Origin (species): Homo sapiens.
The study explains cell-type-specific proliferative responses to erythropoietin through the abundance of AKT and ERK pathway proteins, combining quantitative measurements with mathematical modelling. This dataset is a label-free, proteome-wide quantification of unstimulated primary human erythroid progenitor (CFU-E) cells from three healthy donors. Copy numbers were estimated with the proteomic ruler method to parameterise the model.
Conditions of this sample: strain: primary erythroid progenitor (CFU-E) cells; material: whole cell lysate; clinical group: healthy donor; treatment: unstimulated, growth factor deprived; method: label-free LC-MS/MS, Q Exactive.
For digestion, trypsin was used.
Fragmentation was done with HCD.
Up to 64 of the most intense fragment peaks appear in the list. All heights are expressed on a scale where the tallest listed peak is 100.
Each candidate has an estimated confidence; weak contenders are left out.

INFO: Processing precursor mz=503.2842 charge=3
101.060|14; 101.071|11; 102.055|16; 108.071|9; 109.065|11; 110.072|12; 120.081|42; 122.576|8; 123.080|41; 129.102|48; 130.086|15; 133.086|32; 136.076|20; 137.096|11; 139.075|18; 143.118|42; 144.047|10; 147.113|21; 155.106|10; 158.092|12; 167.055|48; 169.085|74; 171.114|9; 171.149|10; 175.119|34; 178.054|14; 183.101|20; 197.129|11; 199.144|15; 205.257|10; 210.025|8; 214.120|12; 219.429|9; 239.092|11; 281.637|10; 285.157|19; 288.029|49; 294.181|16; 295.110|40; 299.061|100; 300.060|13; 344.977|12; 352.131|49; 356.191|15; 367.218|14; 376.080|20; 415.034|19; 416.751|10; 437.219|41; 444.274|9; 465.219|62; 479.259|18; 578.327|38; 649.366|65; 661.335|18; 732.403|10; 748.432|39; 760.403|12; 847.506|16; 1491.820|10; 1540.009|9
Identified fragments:
ion	m/z
y1 +K	147.113
y2 +F	294.181
y4 +NA	479.259
y5 +V	578.327
y6 +A	649.366
y7 +V	748.432
y8 +V	847.506
b2 +M[+15.9949]F	295.110
b3 +G	352.131
b4 +I	465.219
b6 +PV	661.335
b7 +V	760.403
y1-H2O	129.102
y1-NH3	130.086
a4	437.219
int. AVN	285.157
int. AVNA	356.191
Imm-F	120.081
ID: M[+15.9949]FGIPVVVAVNAFK, very strong
Modifications: oxidation on M1
Chemical formula: C72H114N16O17S
Monoisotopic mass: 1506.8269 Da
Precursor mass error: +2.6 ppm
Bond coverage: 10 of 13
Source protein: C-1-tetrahydrofolate synthase, cytoplasmic (MTHFD1, P11586)
Organism: Homo sapiens
Neutral mass: 1506.831 Da